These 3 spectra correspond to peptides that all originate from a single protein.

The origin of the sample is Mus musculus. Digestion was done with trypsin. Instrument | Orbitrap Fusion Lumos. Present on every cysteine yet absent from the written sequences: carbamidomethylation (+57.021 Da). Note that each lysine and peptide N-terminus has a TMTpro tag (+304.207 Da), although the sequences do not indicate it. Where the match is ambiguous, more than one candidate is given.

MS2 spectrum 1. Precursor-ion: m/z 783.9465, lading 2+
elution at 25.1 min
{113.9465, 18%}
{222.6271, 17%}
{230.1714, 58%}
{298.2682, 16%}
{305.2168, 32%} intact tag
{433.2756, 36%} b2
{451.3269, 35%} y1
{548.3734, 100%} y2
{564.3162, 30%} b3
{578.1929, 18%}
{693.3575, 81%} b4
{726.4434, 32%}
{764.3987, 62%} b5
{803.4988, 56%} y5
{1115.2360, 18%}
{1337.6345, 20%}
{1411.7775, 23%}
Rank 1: GAMEAPGTPK
Match confidence: 0.99
Runners-up: n/a

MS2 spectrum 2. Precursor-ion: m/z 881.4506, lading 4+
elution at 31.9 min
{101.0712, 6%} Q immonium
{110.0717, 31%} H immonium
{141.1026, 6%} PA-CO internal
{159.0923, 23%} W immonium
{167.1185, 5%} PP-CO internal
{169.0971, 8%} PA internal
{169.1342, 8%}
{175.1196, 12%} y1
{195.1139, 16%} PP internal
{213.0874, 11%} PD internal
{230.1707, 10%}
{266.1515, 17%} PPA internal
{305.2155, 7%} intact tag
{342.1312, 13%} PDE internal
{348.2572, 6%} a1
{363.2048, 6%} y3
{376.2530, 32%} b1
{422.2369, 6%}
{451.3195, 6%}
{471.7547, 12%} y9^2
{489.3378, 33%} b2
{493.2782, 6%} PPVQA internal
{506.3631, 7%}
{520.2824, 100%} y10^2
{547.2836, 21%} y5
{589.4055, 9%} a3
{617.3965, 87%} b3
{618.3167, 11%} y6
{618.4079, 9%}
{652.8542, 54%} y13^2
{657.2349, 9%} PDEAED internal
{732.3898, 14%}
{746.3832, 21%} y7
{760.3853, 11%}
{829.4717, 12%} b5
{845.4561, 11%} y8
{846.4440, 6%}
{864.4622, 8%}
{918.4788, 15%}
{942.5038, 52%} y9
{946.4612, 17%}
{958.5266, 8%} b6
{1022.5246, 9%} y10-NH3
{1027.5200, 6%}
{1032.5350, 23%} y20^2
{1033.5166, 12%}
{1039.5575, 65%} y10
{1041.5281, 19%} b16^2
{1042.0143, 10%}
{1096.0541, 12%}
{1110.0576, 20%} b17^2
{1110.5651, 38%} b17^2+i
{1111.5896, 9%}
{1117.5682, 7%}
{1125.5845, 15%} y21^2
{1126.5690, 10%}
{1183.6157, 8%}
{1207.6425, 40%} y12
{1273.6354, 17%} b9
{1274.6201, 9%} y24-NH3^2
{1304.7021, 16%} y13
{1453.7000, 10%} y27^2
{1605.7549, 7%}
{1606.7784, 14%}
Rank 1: ALQPDEAEDWPGRPQSHPPAPPVQAPSTSR
Match confidence: 0.99
Runners-up: n/a

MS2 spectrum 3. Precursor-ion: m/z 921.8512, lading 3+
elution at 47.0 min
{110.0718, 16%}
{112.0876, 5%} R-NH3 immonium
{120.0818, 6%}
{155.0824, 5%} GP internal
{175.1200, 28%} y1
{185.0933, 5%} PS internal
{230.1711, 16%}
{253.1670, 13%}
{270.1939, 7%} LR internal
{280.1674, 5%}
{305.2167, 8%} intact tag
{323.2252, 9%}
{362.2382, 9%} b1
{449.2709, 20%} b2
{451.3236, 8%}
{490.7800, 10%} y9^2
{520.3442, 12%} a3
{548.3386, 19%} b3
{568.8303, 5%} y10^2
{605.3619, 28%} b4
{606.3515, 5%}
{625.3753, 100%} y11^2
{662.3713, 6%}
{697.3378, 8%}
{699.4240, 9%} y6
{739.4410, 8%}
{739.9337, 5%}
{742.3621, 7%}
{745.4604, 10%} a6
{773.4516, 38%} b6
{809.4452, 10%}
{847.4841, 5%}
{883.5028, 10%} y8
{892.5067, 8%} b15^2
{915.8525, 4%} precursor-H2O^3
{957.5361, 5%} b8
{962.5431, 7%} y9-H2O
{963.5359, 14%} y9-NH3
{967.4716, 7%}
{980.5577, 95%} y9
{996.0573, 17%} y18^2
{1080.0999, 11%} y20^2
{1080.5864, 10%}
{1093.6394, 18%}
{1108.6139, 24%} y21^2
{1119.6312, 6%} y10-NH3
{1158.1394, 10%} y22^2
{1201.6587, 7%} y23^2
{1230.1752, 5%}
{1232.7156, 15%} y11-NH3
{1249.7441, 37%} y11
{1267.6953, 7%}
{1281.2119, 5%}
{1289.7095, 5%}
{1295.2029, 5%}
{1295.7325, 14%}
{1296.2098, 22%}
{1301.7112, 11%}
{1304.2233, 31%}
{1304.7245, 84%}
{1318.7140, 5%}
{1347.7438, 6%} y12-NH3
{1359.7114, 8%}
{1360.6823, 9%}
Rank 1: GSVGPAPSLSELDLRPPSPINLSR
Match confidence: 0.99
Runners-up: n/a

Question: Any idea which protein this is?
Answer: Proline-rich transmembrane protein 3 (Prrt3, Q6PE13).

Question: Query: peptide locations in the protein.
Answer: GAMEAPGTPK (346-355), ALQPDEAEDWPGRPQSHPPAPPVQAPSTSR (377-406), GSVGPAPSLSELDLRPPSPINLSR (782-805).

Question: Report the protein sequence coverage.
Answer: The peptides cover 64 of the 971 residues, i.e. 7%.